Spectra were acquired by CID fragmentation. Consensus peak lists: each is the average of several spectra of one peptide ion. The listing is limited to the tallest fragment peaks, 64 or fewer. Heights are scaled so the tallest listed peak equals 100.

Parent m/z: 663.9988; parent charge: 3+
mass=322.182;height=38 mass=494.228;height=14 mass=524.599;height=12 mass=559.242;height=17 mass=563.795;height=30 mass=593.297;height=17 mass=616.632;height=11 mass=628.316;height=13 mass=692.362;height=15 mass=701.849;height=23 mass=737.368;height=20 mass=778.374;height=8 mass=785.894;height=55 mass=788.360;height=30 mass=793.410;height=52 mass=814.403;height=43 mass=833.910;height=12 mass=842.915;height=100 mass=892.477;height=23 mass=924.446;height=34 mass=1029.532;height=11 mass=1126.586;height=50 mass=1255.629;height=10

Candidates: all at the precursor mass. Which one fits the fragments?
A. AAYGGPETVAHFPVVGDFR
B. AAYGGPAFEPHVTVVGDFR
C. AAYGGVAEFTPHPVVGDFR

The answer is AAYGGPAFEPHVTVVGDFR, option B. Matched fragment ions of the b and y series: 9 for A, 17 for B and 8 for C.

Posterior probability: 99%
Identified fragments:
842.915,y16++
785.894,y14++
793.410,y7
1126.586,y10
814.403,y15++
322.182,y2
924.446,y17++
563.795,y10++
701.849,y12++
892.477,y8
737.368,y13++
593.297,y5
692.362,y6
494.228,y4
628.316,y11++
833.910,y16-H2O++
616.632,y17+++
1029.532,y9
1255.629,y11